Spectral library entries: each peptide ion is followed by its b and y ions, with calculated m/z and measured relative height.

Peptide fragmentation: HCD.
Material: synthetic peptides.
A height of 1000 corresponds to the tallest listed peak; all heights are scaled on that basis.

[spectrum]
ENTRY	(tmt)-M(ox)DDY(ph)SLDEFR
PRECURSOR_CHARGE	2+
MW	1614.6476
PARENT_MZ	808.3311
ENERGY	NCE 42
m/z	relative abundance	Ion
175.119	840	y1
322.187	1000	y2
377.206	30	b1
451.230	920	y3
566.257	140	y4
607.260	60	b3
679.341	90	y5
766.373	90	y6
937.321	30	b5
1009.403	190	y7
1124.430	100	y8
1239.457	60	y9

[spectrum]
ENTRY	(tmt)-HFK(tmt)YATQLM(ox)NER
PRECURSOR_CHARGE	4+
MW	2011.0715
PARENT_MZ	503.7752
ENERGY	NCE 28
m/z	relative abundance	Ion
175.119	156	y1
257.652	67	b2^2
283.124	67	y4^2
291.190	289	b3^3
304.162	89	y2
339.666	222	y5^2
345.544	867	b4^3
367.229	244	b1
369.223	711	b5^3
402.906	400	b6^3
403.695	22	y6^2
418.204	578	y3
436.281	889	b3^2
445.592	533	b7^3
454.219	44	y7^2
483.287	311	b8^3
500.268	111	y10^3
514.298	22	b2
517.813	489	b4^2
532.299	44	b9^3
553.332	889	b5^2
565.240	1000	y4
603.855	667	b6^2
667.885	956	b7^2
678.324	645	y5
724.427	156	b8^2
806.383	156	y6
907.430	67	y7

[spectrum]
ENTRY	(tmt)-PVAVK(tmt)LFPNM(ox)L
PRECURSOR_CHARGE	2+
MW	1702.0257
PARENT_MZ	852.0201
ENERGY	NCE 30
m/z	relative abundance	Ion
279.137	60	y2
393.180	30	y3
426.291	130	b2
477.331	140	b5^2
490.233	370	y4
497.328	140	b3
533.873	270	b6^2
596.397	120	b4
607.407	1000	b7^2
637.301	90	y5
655.934	30	b8^2
712.955	320	b9^2
786.473	170	b10^2
953.655	120	b5
1066.739	160	b6
1107.643	50	y7
1206.712	30	y8
1213.807	330	b7
1277.749	30	y9
1376.817	20	y10

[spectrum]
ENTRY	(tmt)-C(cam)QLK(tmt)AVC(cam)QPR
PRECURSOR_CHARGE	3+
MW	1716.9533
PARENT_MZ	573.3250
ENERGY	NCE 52
m/z	relative abundance	Ion
175.119	759	y1
272.172	816	y2
390.201	977	b1
400.230	184	y3
494.804	965	b4^2
518.259	1000	b2
530.323	471	b5^2
544.316	23	y7^2
560.261	195	y4
579.857	57	b6^2
631.344	402	b3
659.329	161	y5
730.366	253	y6

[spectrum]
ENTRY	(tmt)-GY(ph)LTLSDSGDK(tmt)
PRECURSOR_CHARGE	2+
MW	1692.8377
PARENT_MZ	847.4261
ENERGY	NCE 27
m/z	relative abundance	Ion
287.192	60	b1
376.276	1000	y1
491.303	40	y2
530.221	80	b2
548.324	70	y3
635.356	840	y4
643.305	110	b3
744.353	70	b4
750.383	110	y5
837.415	300	y6
857.437	160	b5
944.469	50	b6
950.499	110	y7
1051.547	120	y8
1059.496	570	b7
1164.631	70	y9
1318.577	510	b10
1407.661	50	y10

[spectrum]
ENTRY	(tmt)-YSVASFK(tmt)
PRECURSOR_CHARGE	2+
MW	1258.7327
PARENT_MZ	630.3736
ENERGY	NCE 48
m/z	relative abundance	Ion
376.276	520	y1
393.234	690	b1
480.266	1000	b2
523.344	240	y2
579.334	390	b3
610.376	290	y3
650.371	340	b4
681.413	220	y4
737.403	140	b5
780.482	40	y5
867.514	70	y6
884.472	30	b6

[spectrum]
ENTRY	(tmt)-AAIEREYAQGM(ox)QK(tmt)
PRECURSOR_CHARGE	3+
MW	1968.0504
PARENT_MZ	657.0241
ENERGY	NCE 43
m/z	relative abundance	Ion
301.207	650	b1
372.244	1000	b2
376.276	900	y1
385.740	320	b5^2
450.261	180	b6^2
485.328	900	b3
504.334	540	y2
531.793	100	b7^2
567.311	110	b8^2
614.371	600	b4
631.341	100	b9^2
659.851	190	b10^2
770.472	30	b5
907.487	30	y6
1062.578	50	b7
1133.615	80	b8
1261.674	60	b9
1318.695	50	b10
1593.789	90	b12

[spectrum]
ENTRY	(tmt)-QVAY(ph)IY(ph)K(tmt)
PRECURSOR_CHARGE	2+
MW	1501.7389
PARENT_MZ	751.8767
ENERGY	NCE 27
m/z	relative abundance	Ion
358.229	1000	b1
376.276	310	y1
457.297	950	b2
528.334	420	b3
619.305	180	y2
732.389	220	y3
771.364	190	b4
884.448	90	b5
975.419	230	y4
1046.456	430	y5
1127.478	70	b6
1145.525	330	y6

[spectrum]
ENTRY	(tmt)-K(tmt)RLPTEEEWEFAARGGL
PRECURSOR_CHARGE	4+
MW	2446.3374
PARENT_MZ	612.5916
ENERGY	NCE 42
m/z	relative abundance	Ion
132.102	130	y1
246.145	40	y3
294.218	70	b1^2
372.268	110	b2^2
395.257	140	b6^3
402.246	90	y4
428.810	40	b3^2
438.271	230	b7^3
473.283	420	y5
481.285	200	b8^3
527.860	60	b5^2
544.320	810	y6
587.428	80	b1
592.382	410	b6^2
656.903	610	b7^2
691.389	1000	y7
721.424	690	b8^2
814.464	130	b9^2
820.431	380	y8
878.985	60	b10^2
1006.510	70	y9
1441.842	30	b8

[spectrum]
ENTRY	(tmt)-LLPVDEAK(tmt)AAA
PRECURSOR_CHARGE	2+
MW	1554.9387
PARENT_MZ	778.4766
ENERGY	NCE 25
m/z	relative abundance	Ion
343.254	360	b1
456.338	1000	b2
550.811	40	y9^2
553.391	20	b3
589.387	40	y4
607.353	90	y10^2
652.460	40	b4
660.424	70	y5
662.916	230	b8^2
698.434	270	b9^2
733.953	500	b10^2
767.486	360	b5
789.467	400	y6
896.529	60	b6
904.494	40	y7
1100.615	690	y9
1213.699	180	y10

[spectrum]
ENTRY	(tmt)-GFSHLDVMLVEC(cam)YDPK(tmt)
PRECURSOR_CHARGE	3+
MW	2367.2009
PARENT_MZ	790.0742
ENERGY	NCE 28
m/z	relative abundance	Ion
237.168	20	y2^2
329.679	40	b4^2
376.276	70	y1
386.221	40	b5^2
443.735	420	b6^2
456.228	30	y5^2
473.328	1000	y2
493.269	870	b7^2
521.292	10	b3
558.789	830	b8^2
588.355	170	y3
615.331	570	b9^2
658.351	40	b4
664.865	180	b10^2
729.387	180	b11^2
751.419	130	y4
771.435	40	b5
809.402	50	b12^2
886.462	30	b6
911.449	130	y5
948.447	40	b14^2
985.530	40	b7
1040.492	180	y6
1041.516	70	y15^2
1116.571	40	b8
1139.560	80	y7
1229.655	30	b9
1252.645	30	y8
1328.723	20	b10
1383.685	10	y9

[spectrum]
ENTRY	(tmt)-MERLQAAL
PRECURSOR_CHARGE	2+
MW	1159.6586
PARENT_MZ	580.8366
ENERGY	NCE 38
m/z	relative abundance	Ion
132.102	826	y1
203.139	907	y2
274.176	93	y3
361.211	453	b1
380.223	372	b4^2
400.735	35	y7^2
402.235	47	y4
444.252	1000	b5^2
479.771	872	b6^2
490.253	442	b2
515.289	989	b7^2
646.354	81	b3
671.420	221	y6
759.438	163	b4
800.462	140	y7
887.497	58	b5
958.534	58	b6
1029.571	35	b7

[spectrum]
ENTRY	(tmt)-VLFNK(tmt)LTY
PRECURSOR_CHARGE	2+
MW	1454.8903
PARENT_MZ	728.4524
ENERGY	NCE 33
m/z	relative abundance	Ion
283.129	30	y2
329.239	1000	b1
442.323	520	b2
530.850	550	b5^2
587.392	960	b6^2
589.391	200	b3
637.915	910	b7^2
703.434	100	b4
753.471	110	y4
867.514	170	y5
1014.582	230	y6
1127.666	360	y7